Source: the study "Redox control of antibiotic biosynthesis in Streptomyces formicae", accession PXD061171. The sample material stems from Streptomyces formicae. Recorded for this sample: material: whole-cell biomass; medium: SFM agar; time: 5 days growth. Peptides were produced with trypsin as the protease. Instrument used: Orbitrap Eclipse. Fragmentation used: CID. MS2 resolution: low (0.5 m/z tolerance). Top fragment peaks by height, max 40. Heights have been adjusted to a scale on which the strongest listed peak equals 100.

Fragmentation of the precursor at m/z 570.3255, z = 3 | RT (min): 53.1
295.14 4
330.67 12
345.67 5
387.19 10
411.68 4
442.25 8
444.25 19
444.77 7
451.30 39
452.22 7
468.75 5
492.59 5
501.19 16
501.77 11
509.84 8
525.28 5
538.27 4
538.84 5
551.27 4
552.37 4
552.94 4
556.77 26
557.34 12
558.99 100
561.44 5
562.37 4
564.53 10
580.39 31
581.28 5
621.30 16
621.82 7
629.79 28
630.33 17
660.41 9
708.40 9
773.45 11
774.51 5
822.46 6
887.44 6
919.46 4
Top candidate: (+304.21)-HFALNNQEK(+304.21) - 99%
Modified residues: a TMTpro tag on the N-terminus and a TMTpro tag on K9
Monoisotopic mass: 1707.9553 Da
Bonds covered: 8 of 8
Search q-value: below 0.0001
Protein match: Beta-glucosidase (KY5_1020c, A0A291Q3E8)
Location: 191-199
Organism: Streptomyces formicae
Identified fragments:
y1: 451.30
y2: 580.39
b8 2+: 629.79
b7-NH3 2+ or b7-H2O 2+: 556.77
b5 2+: 444.25
b8-NH3 2+ or b8-H2O 2+: 621.30
b6 2+: 501.19
b3 2+: 330.67
b4: 773.45
prec-H2O 3+: 564.53
b4 2+: 387.19
b3: 660.41
y3: 708.40
b1: 442.25
y1 isotope: 452.22
b5: 887.44
y4: 822.46
y6 2+: 525.28
y5 2+: 468.75
y2 isotope: 581.28
b4 isotope: 774.51
y5-NH3: 919.46
y4 2+: 411.68
b2 2+: 295.14